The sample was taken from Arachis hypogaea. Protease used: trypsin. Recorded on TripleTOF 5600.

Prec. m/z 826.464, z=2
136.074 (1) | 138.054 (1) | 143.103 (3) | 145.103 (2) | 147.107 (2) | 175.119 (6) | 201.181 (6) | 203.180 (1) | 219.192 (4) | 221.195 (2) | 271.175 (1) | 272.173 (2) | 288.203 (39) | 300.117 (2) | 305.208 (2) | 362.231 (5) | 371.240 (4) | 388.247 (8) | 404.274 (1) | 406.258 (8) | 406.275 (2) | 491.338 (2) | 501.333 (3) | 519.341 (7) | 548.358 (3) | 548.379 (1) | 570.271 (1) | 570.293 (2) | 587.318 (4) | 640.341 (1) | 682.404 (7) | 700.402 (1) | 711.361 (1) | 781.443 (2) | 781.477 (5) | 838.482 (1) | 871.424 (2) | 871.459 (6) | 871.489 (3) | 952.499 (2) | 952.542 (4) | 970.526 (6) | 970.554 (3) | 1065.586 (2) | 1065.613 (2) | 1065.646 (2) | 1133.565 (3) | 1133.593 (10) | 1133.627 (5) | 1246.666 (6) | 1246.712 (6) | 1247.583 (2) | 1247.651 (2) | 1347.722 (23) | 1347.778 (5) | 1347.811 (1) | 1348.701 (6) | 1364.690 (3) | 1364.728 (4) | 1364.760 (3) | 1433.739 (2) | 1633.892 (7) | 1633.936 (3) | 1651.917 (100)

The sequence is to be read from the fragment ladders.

Neutral mass 1650.913 Da (precursor m/z 826.464, 2+).

y ladder from the C-terminus, baseline water + proton = 19.018:
y1 175.119: +156.101 = R
y2 288.203: +113.084 = L/I
y? 587.318: +299.115 = unidentified residues
y? 700.402: +113.084 = L/I
y? 871.459: +171.057 = a gap (could be G + N, in either order)
y? 970.526: +99.067 = V
y? 1133.593: +163.067 = Y
y? 1246.666: +113.073 = L/I
Last y ion to whole peptide (MH+): 405.25 = T with the terminal +304.21

b series, N-terminal residue first, counted from a proton (1.007):
b1 406.258: +405.251 = T with the terminal +304.21
b2 519.341: +113.083 = L/I
b3 682.404: +163.063 = Y
b4 781.477: +99.073 = V
b5 838.482: +57.005 = G
b6 952.542: +114.060 = N
b7 1065.613: +113.071 = L/I
b? 1364.728: +299.115 = unidentified residues
Gap between the last b ion and the whole peptide (MH+, less water): 269.18 = a gap (could be L/I + R, in either order)

So far the sequence reads [iTRAQ8plex]-TLYVGNL<299.115>LR, with masses in place of the unread parts. Any L could be I.

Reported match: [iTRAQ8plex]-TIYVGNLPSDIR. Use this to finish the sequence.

Gap 299.115 -> PSD (299.112)
The peptide's calculated mass is 1650.925 Da.

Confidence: near certain, 99%
Annotation: Imm-Y (136.074), y1 (175.119), y2-NH3 (271.175), y2 (288.203), int(PSD) (300.117), b1 (406.258), b2-H2O (501.333), b2 (519.341), y5-NH3 (570.293), y5 (587.318), b3 (682.404), y6 (700.402), b4 (781.477), b5 (838.482), y8 (871.459), b6 (952.542), y9 (970.526), b7 (1065.613), y10 (1133.593), y11 (1246.666), b10-NH3 (1347.722), b10 (1364.728), precursor (1651.917)